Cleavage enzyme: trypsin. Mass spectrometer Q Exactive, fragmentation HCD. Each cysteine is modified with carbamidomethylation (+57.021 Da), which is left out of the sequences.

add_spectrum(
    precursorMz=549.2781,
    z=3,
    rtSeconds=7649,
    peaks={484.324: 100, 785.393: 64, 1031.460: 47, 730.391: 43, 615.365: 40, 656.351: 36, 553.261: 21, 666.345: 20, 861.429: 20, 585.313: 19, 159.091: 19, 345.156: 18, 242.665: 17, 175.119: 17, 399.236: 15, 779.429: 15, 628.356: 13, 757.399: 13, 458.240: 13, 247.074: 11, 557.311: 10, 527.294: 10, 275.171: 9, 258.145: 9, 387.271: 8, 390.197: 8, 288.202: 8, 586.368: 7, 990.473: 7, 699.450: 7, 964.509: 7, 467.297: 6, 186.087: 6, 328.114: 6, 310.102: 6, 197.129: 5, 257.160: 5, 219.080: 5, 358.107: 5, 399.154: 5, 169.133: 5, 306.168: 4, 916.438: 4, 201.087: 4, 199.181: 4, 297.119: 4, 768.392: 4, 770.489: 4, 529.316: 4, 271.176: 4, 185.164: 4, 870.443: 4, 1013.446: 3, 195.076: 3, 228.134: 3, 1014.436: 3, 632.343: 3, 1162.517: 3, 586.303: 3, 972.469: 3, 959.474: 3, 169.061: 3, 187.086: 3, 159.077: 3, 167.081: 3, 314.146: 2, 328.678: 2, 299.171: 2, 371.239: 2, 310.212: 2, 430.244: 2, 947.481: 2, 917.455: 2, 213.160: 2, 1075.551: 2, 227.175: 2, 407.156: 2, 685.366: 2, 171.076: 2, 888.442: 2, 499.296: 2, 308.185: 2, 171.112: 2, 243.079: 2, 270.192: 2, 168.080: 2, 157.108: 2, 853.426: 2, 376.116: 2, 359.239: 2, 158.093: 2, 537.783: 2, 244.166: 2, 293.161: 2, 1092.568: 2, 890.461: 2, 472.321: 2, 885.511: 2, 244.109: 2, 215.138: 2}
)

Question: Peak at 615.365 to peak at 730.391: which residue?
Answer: It works out to 115.026, which fits aspartate (D) (residue mass 115.027).

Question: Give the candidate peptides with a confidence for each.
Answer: RIEWAEMDMPVLR, very strong

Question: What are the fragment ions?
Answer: 175.119 = y1, 288.202 = y2, 387.271 = y3, 484.324 = y4, 242.665 = y4++, 615.365 = y5, 308.185 = y5++, 730.391 = y6, 861.429 = y7, 990.473 = y8, 270.192 = b2, 399.236 = b3, 585.313 = b4, 293.161 = b4++, 656.351 = b5, 328.678 = b5++, 785.393 = b6, 916.438 = b7, 1031.460 = b8, 157.108 = y1-H2O, 158.093 = y1-NH3, 271.176 = y2-NH3, 467.297 = y4-NH3, 972.469 = y8-H2O, 1013.446 = b8-H2O, 1014.436 = b8-NH3, 371.239 = a3, 628.356 = a5, 757.399 = a6, 888.442 = a7, 169.133 = PV-CO internal, 185.164 = VL-CO internal, 197.129 = PV internal, 201.087 = AE internal, 213.160 = VL internal, 219.080 = MD-CO internal, 247.074 = MD internal, 310.212 = PVL internal, 358.107 = EMD-H2O internal, 376.116 = EMD internal, 159.091 = W immonium

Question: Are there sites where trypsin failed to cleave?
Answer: Uncut after R1; total 1.

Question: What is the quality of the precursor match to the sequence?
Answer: Computed m/z 549.2778, giving +0.5 ppm error.